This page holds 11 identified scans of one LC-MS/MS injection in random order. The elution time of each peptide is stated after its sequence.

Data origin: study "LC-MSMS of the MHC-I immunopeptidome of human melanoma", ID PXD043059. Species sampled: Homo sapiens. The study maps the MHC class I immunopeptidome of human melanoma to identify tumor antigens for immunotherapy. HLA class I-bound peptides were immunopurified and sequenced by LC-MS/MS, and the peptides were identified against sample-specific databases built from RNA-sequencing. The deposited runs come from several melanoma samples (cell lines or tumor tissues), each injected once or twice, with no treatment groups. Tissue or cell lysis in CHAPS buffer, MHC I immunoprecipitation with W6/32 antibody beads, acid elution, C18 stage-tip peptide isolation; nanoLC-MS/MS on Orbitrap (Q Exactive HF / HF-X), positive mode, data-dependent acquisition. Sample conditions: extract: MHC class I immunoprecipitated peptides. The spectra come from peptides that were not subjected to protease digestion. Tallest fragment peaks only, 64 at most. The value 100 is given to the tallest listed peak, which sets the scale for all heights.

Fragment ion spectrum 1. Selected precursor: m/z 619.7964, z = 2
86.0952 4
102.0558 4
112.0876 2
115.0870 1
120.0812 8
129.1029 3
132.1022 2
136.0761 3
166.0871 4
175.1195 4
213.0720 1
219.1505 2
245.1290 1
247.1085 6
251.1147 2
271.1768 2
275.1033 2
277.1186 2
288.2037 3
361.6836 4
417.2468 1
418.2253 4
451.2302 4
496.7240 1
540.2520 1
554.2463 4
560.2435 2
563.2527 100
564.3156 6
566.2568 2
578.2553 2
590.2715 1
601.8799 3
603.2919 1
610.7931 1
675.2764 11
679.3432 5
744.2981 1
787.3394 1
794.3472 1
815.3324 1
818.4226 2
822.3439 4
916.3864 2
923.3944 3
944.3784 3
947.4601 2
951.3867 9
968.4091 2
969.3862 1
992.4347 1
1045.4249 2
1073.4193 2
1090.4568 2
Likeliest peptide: [-17.0265]-QYERDFERI (prob. 99%)
Ion assignments: 86.0952 [immonium L/I], 102.0558 [immonium E], 112.0876 [immonium R-NH3], 120.0812 [immonium F], 132.1022 [y1], 136.0761 [immonium Y], 247.1085 [a2], 271.1768 [y2-NH3], 275.1033 [b2], 288.2037 [y2], 417.2468 [y3], 418.2253 [y6(2+)], 554.2463 [b8(2+)], 560.2435 [b4], 564.3156 [y4], 610.7931 [parent-H2O(2+)], 675.2764 [b5], 679.3432 [y5], 794.3472 [a6], 818.4226 [y6-NH3], 822.3439 [b6], 923.3944 [a7], 947.4601 [y7-NH3], 951.3867 [b7], 1090.4568 [b8-NH3]
RT: 65.5 min

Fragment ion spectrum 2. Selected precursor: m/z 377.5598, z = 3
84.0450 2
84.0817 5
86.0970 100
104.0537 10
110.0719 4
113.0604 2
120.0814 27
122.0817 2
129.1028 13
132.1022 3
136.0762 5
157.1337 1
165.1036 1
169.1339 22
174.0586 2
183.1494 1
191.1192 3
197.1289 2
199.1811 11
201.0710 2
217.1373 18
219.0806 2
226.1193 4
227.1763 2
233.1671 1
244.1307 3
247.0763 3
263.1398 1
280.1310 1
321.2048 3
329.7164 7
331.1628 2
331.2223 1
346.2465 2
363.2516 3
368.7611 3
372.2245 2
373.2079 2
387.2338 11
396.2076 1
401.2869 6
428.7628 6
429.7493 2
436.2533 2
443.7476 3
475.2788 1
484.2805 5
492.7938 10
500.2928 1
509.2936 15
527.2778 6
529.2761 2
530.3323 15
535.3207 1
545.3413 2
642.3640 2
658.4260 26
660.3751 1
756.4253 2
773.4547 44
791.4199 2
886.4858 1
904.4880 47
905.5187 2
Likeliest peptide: ILMDKERLL (prob. 99%)
Ion assignments: 84.0450 [immonium E-H2O], 84.0817 [immonium K-NH3], 86.0970 [immonium L/I], 104.0537 [immonium M], 132.1022 [y1], 199.1811 [a2], 219.0806 [internal-MD-CO], 227.1763 [b2], 244.1307 [internal-DK], 247.0763 [internal-MD], 321.2048 [y5-NH3(2+)], 329.7164 [y5(2+)], 387.2338 [y6(2+)], 401.2869 [y3], 443.7476 [b7(2+)], 500.2928 [b8(2+)], 509.2936 [y8(2+)], 529.2761 [internal-DKER], 530.3323 [y4], 658.4260 [y5], 756.4253 [y6-NH3], 773.4547 [y6], 886.4858 [b7], 904.4880 [y7]
RT: 63.7 min

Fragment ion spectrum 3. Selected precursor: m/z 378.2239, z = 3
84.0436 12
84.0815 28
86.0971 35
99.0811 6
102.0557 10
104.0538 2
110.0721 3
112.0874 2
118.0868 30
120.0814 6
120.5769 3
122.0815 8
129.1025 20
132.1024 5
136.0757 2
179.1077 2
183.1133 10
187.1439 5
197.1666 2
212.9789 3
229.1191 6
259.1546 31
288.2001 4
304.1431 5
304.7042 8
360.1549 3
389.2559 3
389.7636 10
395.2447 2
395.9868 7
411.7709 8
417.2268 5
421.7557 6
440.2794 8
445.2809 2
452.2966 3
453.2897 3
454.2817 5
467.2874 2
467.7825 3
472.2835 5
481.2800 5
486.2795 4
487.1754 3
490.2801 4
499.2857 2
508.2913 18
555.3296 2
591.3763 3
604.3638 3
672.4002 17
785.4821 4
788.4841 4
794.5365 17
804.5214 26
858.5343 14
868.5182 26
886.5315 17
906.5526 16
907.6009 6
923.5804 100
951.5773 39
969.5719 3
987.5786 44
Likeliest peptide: RM[+15.9949]LVRLTEV (prob. 99%)
Ion assignments: 84.0436 [immonium E-H2O], 86.0971 [immonium L/I], 102.0557 [immonium E], 104.0538 [immonium M], 112.0874 [immonium R-NH3], 118.0868 [y1], 229.1191 [y2-H2O], 304.1431 [b2], 417.2268 [b3], 452.2966 [b4-CH4SO], 499.2857 [b8-H2O(2+)], 508.2913 [b8(2+)], 672.4002 [b5], 785.4821 [b6], 858.5343 [a7], 868.5182 [b7-H2O], 886.5315 [b7], 951.5773 [b8-CH4SO]
RT: 53.7 min

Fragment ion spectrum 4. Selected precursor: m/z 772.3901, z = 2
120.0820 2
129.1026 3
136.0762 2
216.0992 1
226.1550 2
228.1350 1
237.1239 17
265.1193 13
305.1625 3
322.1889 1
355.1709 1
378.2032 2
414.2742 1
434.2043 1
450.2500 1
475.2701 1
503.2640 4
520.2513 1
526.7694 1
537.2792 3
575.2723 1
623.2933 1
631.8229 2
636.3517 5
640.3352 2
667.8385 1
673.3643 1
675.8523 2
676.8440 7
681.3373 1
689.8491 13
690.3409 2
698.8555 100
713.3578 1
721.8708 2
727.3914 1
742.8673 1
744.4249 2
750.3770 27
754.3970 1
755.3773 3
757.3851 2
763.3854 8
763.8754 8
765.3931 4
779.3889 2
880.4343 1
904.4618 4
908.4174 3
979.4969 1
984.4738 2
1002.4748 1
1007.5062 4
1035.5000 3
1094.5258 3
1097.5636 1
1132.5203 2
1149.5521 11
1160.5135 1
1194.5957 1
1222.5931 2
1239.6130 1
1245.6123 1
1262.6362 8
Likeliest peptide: TYINMREVSQRF (prob. 99%)
Ion assignments: 120.0820 [immonium F], 136.0762 [immonium Y], 216.0992 [internal-SQ], 228.1350 [internal-IN], 237.1239 [a2], 265.1193 [b2], 305.1625 [y2-NH3], 322.1889 [y2], 378.2032 [b3], 450.2500 [y3], 520.2513 [y4-NH3], 526.7694 [y8(2+)], 537.2792 [y4], 575.2723 [y9-NH3(2+)], 623.2933 [b5], 631.8229 [y10-NH3(2+)], 636.3517 [y5], 640.3352 [y10(2+)], 681.3373 [b11-NH3(2+)], 689.8491 [b11(2+)], 713.3578 [y11-NH3(2+)], 721.8708 [y11(2+)], 763.3854 [parent-H2O(2+)], 763.8754 [parent-NH3(2+)], 765.3931 [y6], 779.3889 [b6], 880.4343 [a7], 904.4618 [y7-NH3], 908.4174 [b7], 1007.5062 [b8], 1035.5000 [y8-NH3], 1094.5258 [b9], 1149.5521 [y9-NH3], 1194.5957 [a10], 1222.5931 [b10], 1262.6362 [y10-NH3]
RT: 65.8 min

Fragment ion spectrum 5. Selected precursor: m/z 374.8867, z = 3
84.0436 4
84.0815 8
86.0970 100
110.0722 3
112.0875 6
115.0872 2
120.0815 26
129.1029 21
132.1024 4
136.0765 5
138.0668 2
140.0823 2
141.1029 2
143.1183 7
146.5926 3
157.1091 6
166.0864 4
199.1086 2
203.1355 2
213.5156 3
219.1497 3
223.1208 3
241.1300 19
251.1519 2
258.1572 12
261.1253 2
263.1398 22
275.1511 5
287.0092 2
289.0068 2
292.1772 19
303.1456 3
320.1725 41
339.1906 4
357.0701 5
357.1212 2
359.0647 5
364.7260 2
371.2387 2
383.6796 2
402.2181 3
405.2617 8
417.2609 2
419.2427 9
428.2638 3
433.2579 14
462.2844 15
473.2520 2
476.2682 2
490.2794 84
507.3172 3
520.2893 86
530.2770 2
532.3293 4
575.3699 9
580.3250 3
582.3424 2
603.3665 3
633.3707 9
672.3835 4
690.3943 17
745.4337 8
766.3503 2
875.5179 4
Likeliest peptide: RYLGITRPF (prob. 99%)
Ion assignments: 86.0970 [immonium L/I], 112.0875 [immonium R-NH3], 120.0815 [immonium F], 136.0765 [immonium Y], 166.0864 [y1], 258.1572 [internal-TR], 263.1398 [y2], 292.1772 [a2], 303.1456 [b2-NH3], 320.1725 [b2], 371.2387 [internal-ITR], 402.2181 [y3-NH3], 405.2617 [a3], 419.2427 [y3], 428.2638 [internal-GITR], 433.2579 [b3], 462.2844 [a4], 473.2520 [b4-NH3], 490.2794 [b4], 520.2893 [y4], 575.3699 [a5], 603.3665 [b5], 633.3707 [y5], 672.3835 [y6-H2O], 690.3943 [y6]
RT: 62.4 min

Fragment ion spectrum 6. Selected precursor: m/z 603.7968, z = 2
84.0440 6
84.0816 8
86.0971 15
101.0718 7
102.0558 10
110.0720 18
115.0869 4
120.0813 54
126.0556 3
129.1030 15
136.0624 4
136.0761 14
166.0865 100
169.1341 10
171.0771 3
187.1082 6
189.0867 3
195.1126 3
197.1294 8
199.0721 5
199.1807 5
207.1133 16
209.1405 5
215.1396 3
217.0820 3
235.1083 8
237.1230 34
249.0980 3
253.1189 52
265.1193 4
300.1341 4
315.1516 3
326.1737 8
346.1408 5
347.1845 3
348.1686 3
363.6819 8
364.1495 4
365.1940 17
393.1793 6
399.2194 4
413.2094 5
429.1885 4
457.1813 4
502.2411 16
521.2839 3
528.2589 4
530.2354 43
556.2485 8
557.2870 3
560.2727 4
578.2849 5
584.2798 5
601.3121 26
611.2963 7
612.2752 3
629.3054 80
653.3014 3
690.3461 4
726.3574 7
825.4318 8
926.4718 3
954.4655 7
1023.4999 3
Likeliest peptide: TYQHVPVESF (prob. 99%)
Ion assignments: 84.0440 [immonium E-H2O], 101.0718 [immonium Q], 102.0558 [immonium E], 110.0720 [immonium H], 120.0813 [immonium F], 136.0761 [immonium Y], 166.0865 [y1], 169.1341 [internal-VP-CO], 189.0867 [internal-ES-CO], 197.1294 [internal-VP], 199.0721 [internal-ES-H2O], 217.0820 [internal-ES], 235.1083 [y2-H2O], 237.1230 [a2], 253.1189 [y2], 265.1193 [b2], 315.1516 [b5(2+)], 326.1737 [internal-PVE], 363.6819 [b6(2+)], 364.1495 [y3-H2O], 365.1940 [internal-QHV], 393.1793 [b3], 429.1885 [internal-YQH], 502.2411 [a4], 528.2589 [internal-YQHV], 530.2354 [b4], 560.2727 [y5-H2O], 578.2849 [y5], 601.3121 [a5], 611.2963 [b5-H2O], 612.2752 [b5-NH3], 629.3054 [b5], 726.3574 [b6], 825.4318 [b7], 926.4718 [a8], 954.4655 [b8], 1023.4999 [b9-H2O]
RT: 61.2 min

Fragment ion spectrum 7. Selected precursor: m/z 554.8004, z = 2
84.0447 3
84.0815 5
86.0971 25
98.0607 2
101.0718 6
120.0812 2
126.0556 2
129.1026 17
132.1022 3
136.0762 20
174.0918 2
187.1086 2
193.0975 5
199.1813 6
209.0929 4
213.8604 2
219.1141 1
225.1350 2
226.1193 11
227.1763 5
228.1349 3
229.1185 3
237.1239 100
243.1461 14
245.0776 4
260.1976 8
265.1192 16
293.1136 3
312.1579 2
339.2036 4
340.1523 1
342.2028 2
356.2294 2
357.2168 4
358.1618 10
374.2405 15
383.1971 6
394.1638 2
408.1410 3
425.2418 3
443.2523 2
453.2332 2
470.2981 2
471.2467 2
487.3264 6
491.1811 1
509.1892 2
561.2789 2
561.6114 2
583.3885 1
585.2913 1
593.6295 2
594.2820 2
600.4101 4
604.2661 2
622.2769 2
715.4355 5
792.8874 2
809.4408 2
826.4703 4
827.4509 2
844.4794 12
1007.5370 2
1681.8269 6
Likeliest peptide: TYEDLINKI (prob. 99%)
Ion assignments: 84.0447 [immonium E-H2O], 84.0815 [immonium K-NH3], 86.0971 [immonium L/I], 132.1022 [y1], 136.0762 [immonium Y], 199.1813 [internal-LI-CO], 227.1763 [internal-LI], 228.1349 [internal-IN], 229.1185 [internal-DL], 237.1239 [a2], 243.1461 [internal-NK], 245.0776 [internal-ED], 260.1976 [y2], 265.1192 [b2], 293.1136 [internal-YE], 340.1523 [internal-EDL-H2O], 342.2028 [internal-DLI], 356.2294 [y3-H2O], 357.2168 [y3-NH3], 358.1618 [internal-EDL], 374.2405 [y3], 394.1638 [b3], 408.1410 [internal-YED], 470.2981 [y4-NH3], 471.2467 [internal-EDLI], 487.3264 [y4], 491.1811 [b4-H2O], 509.1892 [b4], 583.3885 [y5-NH3], 594.2820 [a5], 600.4101 [y5], 604.2661 [b5-H2O], 622.2769 [b5], 715.4355 [y6], 826.4703 [y7-H2O], 827.4509 [y7-NH3], 844.4794 [y7], 1007.5370 [y8]
RT: 75.9 min

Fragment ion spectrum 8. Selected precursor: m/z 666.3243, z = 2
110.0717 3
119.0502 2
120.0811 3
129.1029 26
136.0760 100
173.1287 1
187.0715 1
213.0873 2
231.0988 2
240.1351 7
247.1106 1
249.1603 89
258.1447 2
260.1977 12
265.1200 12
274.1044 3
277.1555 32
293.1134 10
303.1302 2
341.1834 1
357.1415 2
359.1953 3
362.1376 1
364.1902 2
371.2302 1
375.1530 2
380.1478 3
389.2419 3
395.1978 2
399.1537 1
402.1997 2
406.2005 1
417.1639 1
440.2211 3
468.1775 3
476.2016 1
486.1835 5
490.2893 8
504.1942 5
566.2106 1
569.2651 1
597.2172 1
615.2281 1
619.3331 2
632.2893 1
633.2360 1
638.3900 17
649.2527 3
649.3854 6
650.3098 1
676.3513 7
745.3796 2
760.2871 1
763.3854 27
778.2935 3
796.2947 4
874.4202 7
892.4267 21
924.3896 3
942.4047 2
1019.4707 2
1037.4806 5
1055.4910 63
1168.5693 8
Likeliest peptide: YLYESGETEKL (prob. 99%)
Ion assignments: 136.0760 [immonium Y], 187.0715 [internal-GE], 213.0873 [internal-ET-H2O], 231.0988 [internal-ET], 240.1351 [internal-EK-H2O], 249.1603 [a2], 258.1447 [internal-EK], 260.1977 [y2], 265.1200 [internal-YE-CO], 274.1044 [internal-ESG], 277.1555 [b2], 293.1134 [internal-YE], 341.1834 [internal-TEK-H2O], 359.1953 [internal-TEK], 362.1376 [internal-YES-H2O], 371.2302 [y3-H2O], 375.1530 [internal-SGET], 380.1478 [internal-YES], 389.2419 [y3], 406.2005 [internal-LYE], 417.1639 [internal-GETE], 440.2211 [b3], 490.2893 [y4], 569.2651 [b4], 619.3331 [y5], 676.3513 [y6], 745.3796 [y7-H2O], 763.3854 [y7], 874.4202 [y8-H2O], 892.4267 [y8], 1037.4806 [y9-H2O], 1055.4910 [y9], 1168.5693 [y10]
RT: 58.2 min

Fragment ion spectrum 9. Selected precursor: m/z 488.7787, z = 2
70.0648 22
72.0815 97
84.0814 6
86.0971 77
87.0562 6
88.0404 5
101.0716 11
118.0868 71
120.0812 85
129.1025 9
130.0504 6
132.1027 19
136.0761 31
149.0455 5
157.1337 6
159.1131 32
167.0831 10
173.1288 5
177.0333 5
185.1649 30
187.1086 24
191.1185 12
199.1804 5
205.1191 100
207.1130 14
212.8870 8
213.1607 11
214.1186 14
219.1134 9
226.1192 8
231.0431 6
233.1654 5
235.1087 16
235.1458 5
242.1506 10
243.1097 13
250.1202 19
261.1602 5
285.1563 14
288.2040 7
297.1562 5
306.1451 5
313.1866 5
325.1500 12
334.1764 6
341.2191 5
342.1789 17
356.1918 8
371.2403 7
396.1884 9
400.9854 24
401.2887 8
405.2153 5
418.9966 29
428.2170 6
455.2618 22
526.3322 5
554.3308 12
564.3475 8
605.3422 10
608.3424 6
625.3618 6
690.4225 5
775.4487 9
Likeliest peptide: VLQNVAFSV (prob. 99%)
Ion assignments: 72.0815 [immonium V], 86.0971 [immonium L/I], 87.0562 [immonium N], 101.0716 [immonium Q], 118.0868 [y1], 120.0812 [immonium F], 185.1649 [a2], 187.1086 [y2-H2O], 191.1185 [internal-AF-CO], 205.1191 [y2], 207.1130 [internal-FS-CO], 213.1607 [b2], 214.1186 [internal-NV], 219.1134 [internal-AF], 235.1087 [internal-FS], 242.1506 [internal-LQ], 243.1097 [internal-QN], 285.1563 [internal-NVA], 306.1451 [internal-AFS], 334.1764 [y3-H2O], 341.2191 [b3], 342.1789 [internal-QNV], 356.1918 [internal-LQN], 405.2153 [y4-H2O], 455.2618 [b4], 526.3322 [a5], 554.3308 [b5], 608.3424 [b6-NH3], 625.3618 [b6]
RT: 82.2 min

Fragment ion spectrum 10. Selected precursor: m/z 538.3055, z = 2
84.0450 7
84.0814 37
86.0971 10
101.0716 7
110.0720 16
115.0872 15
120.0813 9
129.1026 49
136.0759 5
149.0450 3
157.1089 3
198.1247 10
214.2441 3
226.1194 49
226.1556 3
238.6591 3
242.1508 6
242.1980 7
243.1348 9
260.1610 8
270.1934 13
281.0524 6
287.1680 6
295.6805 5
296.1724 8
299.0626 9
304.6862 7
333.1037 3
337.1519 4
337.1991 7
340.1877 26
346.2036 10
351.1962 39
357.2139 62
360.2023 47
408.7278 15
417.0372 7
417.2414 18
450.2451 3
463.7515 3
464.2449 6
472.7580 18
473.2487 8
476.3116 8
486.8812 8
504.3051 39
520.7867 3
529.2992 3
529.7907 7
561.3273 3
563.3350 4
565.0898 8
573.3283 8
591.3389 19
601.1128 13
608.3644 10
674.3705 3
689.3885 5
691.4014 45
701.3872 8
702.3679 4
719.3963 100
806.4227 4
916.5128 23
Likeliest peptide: RLPHSQPQL (prob. 99%)
Ion assignments: 84.0450 [immonium Q-NH3], 86.0971 [immonium L/I], 101.0716 [immonium Q], 110.0720 [immonium H], 198.1247 [internal-QP-CO], 226.1194 [internal-QP], 242.1508 [y2-H2O], 242.1980 [a2], 243.1348 [y2-NH3], 260.1610 [y2], 270.1934 [b2], 287.1680 [b5-H2O(2+)], 296.1724 [b5(2+)], 340.1877 [y3-NH3], 351.1962 [b6-H2O(2+)], 357.2139 [y3], 360.2023 [b6(2+)], 408.7278 [b7(2+)], 463.7515 [b8-H2O(2+)], 464.2449 [b8-NH3(2+)], 472.7580 [b8(2+)], 476.3116 [a4], 504.3051 [b4], 529.2992 [parent-H2O(2+)], 529.7907 [parent-NH3(2+)], 573.3283 [b5-H2O], 591.3389 [b5], 691.4014 [a6], 701.3872 [b6-H2O], 702.3679 [b6-NH3], 719.3963 [b6], 806.4227 [y7]
RT: 39.4 min

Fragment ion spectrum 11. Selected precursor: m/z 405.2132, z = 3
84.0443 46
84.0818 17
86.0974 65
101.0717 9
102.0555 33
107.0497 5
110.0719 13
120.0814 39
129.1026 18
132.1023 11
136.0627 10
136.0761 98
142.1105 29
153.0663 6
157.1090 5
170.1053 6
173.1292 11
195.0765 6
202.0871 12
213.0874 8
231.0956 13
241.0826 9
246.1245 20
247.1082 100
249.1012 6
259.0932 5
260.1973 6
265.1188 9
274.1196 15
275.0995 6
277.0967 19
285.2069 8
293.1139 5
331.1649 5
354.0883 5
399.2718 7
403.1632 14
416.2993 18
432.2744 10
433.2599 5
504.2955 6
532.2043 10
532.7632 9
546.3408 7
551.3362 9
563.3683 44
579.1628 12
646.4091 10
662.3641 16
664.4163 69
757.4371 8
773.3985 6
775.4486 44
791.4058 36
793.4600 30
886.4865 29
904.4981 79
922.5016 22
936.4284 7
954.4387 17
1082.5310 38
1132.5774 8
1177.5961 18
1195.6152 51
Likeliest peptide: QYEETFRKL (prob. 99%)
Ion assignments: 84.0443 [immonium E-H2O], 84.0818 [immonium K-NH3], 86.0974 [immonium L/I], 101.0717 [a1], 102.0555 [immonium E], 120.0814 [immonium F], 132.1023 [y1], 136.0761 [immonium Y], 241.0826 [internal-EE-H2O], 259.0932 [internal-EE], 260.1973 [y2], 265.1188 [internal-YE-CO], 274.1196 [b2-H2O], 285.2069 [internal-RK], 293.1139 [internal-YE], 399.2718 [y3-NH3], 403.1632 [b3-H2O], 416.2993 [y3], 432.2744 [internal-FRK], 532.2043 [b4-H2O], 532.7632 [b8-H2O(2+)], 546.3408 [y4-NH3], 563.3683 [y4], 646.4091 [y5-H2O], 664.4163 [y5], 775.4486 [y6-H2O], 793.4600 [y6], 904.4981 [y7-H2O], 922.5016 [y7], 936.4284 [b7-H2O], 954.4387 [b7], 1082.5310 [b8]
RT: 49.0 min